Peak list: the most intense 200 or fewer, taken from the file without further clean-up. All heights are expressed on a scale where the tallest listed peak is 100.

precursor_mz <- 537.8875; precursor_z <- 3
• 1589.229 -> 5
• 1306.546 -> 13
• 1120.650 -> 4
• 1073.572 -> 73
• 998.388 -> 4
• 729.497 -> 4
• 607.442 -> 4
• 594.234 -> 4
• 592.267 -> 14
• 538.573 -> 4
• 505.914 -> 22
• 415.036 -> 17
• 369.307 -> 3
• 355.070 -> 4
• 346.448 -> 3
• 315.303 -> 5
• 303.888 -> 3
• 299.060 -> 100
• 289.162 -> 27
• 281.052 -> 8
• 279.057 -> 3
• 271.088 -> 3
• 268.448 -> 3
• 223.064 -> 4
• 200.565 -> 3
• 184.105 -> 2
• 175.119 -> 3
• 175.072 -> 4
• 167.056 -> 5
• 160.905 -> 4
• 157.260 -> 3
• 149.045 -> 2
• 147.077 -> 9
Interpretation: SSMNSHM(ox)TQSTDNR (85%)
Formula: C59H98N22O27S2
From protein: CDKN2A-interacting protein (Cdkn2aip, Q8BI72)
Annotated peaks: y1 175.12; y2 289.16; y5 592.27; y11 1306.55; b2 175.07; a2 147.08

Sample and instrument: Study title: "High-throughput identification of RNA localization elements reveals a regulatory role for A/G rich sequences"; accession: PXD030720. Species sampled: Mus musculus. Sample details: material: RNA pull-down eluate from differentiated neuronal cell lysate; extract: desthiobiotinylated RNA affinity purification. The digestion used trypsin. Tandem mass spectra were obtained on Q Exactive HF. Note that fragments of known charge are reported as if singly charged.